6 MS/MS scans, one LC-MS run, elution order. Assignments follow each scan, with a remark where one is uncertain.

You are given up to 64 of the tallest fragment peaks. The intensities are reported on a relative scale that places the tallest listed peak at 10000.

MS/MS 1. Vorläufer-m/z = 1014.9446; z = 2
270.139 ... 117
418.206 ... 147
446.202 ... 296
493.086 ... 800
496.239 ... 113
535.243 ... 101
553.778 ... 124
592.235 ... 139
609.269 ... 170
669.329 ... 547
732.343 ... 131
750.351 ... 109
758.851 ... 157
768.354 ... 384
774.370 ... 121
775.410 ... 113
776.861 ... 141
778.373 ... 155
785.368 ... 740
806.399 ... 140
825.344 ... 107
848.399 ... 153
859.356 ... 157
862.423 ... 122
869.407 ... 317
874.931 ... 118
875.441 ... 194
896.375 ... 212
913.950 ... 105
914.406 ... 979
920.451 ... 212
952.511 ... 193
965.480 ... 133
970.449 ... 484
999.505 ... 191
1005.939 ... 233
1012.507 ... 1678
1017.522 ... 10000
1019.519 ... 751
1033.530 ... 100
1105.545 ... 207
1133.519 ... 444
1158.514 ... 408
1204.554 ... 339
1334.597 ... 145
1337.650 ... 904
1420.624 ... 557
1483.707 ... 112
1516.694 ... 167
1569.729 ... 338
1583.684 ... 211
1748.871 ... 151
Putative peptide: SNPFYSEAYTTN(deam)GSGTGFK
Certainty: 0.80
Other contenders: other - 0.20
Fragment matches:
914.406  y17^2+
1420.624  y14
970.449  y10
1133.519  y11
768.354  y8
1204.554  y12
869.407  y9
446.202  b4
1005.939  prec-H2O^2+
896.375  b8
1583.684  y15
609.269  b5
592.235  b5-NH3
750.351  y8-H2O
825.344  b7

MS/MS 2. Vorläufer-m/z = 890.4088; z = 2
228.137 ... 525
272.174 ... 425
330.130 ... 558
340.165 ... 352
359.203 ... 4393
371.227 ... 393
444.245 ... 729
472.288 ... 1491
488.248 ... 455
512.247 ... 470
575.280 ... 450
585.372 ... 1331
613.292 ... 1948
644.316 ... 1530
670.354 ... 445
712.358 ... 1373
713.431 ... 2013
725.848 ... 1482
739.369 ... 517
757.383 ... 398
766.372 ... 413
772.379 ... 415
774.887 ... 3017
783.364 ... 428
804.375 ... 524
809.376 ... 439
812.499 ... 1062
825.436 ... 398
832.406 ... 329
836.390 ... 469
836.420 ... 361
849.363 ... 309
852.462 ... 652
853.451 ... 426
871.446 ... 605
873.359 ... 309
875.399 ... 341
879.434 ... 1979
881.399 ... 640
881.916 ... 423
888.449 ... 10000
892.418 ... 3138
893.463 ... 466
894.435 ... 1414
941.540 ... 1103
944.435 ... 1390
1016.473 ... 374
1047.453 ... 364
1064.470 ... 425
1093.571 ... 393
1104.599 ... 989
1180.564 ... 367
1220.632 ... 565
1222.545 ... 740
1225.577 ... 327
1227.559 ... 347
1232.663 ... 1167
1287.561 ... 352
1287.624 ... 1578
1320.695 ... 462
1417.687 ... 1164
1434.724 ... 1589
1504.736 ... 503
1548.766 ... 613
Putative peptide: DVDYPFVGDHFQQGR
Certainty: 0.75
Other contenders: other - 0.25
Fragment matches:
1287.624  y11
644.316  y11^2+
725.848  y12^2+
944.435  y8
881.399  prec-H2O^2+
330.130  b3
836.390  b7
783.364  y13^2+
772.379  y6
875.399  b8-H2O

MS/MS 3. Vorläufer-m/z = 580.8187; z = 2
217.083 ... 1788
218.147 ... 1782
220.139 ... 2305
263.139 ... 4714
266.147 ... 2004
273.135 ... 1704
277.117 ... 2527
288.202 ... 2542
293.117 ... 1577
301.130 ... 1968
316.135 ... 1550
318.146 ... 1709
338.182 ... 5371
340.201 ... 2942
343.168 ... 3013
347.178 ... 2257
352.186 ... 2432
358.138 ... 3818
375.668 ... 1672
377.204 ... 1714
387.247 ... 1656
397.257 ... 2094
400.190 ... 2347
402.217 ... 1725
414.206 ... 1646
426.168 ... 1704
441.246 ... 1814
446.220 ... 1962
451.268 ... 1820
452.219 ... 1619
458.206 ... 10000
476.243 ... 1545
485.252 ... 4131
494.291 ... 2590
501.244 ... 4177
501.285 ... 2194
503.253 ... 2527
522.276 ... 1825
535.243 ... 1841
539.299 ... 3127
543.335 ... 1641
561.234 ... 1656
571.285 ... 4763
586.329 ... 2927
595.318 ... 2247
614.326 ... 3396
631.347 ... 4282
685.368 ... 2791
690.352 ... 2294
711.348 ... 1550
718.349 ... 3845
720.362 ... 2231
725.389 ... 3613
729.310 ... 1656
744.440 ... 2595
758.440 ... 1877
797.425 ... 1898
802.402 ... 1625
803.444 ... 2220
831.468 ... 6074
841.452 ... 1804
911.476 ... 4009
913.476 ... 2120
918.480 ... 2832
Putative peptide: TDLSLHYLAK
Certainty: 0.75
Other contenders: other - 0.25
Fragment matches:
831.468  y7
631.347  y5
614.326  y5-NH3
744.440  y6
494.291  y4
217.083  b2
218.147  y2

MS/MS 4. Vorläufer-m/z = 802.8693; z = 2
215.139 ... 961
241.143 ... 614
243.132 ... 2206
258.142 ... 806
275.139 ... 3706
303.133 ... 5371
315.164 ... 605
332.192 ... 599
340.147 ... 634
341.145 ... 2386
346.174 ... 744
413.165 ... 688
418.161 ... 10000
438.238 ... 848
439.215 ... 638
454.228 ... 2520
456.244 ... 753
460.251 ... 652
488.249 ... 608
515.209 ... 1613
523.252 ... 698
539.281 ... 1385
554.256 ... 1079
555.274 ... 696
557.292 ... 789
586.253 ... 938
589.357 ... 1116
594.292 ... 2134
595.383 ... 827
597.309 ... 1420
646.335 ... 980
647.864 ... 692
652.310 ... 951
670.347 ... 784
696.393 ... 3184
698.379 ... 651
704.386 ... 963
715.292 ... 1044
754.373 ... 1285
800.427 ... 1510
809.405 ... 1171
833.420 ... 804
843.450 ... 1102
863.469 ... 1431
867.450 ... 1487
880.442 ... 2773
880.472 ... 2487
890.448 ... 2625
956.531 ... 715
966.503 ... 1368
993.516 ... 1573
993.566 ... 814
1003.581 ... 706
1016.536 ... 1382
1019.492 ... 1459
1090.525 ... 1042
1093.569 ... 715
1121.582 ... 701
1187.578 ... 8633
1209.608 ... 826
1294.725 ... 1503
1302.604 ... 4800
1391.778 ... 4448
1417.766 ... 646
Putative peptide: (+26)-FEDPAEGEDTLVEK
Certainty: 0.85
Other contenders: other - 0.15
Matched intensity: 46%
Cleavages seen: 8 of 13
Fragment matches:
418.161  b3
1187.578  y11
303.133  b2
1302.604  y12
275.139  a2
890.448  y8
594.292  y11^2+
515.209  b4
1019.492  y9
589.357  y5
715.292  b6
1090.525  y10
704.386  y6
215.139  internal TL
586.253  b5
258.142  y2-H2O
833.420  y7
413.165  internal EDPA

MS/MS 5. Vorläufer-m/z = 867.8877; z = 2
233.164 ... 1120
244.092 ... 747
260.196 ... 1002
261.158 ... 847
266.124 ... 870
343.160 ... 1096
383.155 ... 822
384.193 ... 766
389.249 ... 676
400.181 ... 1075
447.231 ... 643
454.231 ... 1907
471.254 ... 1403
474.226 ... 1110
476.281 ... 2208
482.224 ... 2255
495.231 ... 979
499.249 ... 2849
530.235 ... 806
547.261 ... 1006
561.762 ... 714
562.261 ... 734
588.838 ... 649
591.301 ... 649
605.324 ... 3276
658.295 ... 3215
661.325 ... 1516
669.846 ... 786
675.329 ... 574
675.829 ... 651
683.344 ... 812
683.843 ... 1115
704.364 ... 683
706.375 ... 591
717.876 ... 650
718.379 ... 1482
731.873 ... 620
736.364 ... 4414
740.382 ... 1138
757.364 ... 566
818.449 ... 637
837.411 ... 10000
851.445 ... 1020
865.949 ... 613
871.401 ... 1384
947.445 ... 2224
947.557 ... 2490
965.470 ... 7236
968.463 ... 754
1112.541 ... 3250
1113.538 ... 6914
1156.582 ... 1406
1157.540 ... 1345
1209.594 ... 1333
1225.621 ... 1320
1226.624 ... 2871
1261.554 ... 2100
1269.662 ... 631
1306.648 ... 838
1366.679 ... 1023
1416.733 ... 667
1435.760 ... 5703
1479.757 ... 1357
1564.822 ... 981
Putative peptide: SADSIM(ox)FEYLDGGWK
Certainty: 0.40
Other contenders: other - 0.60
Fragment matches:
1261.554  y10
474.226  b5
562.261  y5
447.231  y4

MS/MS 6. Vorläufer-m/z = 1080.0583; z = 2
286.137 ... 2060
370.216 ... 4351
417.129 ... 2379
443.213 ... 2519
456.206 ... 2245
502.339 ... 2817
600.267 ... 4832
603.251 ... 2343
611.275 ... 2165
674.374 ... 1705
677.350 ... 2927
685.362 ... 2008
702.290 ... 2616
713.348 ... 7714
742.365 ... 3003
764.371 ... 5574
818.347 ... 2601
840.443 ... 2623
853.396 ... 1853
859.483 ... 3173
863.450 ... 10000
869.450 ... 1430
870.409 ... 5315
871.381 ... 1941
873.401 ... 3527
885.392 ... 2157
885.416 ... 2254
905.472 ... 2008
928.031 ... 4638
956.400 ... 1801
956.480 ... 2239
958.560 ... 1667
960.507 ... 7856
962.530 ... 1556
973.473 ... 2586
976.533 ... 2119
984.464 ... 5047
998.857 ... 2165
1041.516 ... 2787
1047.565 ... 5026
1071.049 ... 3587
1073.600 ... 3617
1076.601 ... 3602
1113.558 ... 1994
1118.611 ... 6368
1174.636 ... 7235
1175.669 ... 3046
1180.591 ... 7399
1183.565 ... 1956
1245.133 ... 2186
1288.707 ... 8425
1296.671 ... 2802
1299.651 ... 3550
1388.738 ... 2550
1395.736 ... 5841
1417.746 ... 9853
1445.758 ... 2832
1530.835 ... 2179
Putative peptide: VLDN(deam)GEIEGIAALVSSLDSAGK
Certainty: 0.85
Other contenders: other - 0.15
Chemical formula: C92H155N23O36
Matched intensity: 38%
Cleavages seen: 10 of 21
Fragment matches:
863.450  y9
1417.746  y15
1288.707  y14
1118.611  y12
1395.736  b14
764.371  y8
1047.565  y11
1071.049  prec-H2O^2+
742.365  b7
677.350  y7
1296.671  b13
1041.516  b10
443.213  b4
1530.835  y16
611.275  b6-H2O
976.533  y10
1183.565  b12
853.396  b8-H2O

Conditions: Species sampled: Arabidopsis thaliana. Conditions of this sample: extract: IgG bead affinity purification, in-gel tryptic digest. The sample was digested using trypsin. Acquisition instrument: maXis.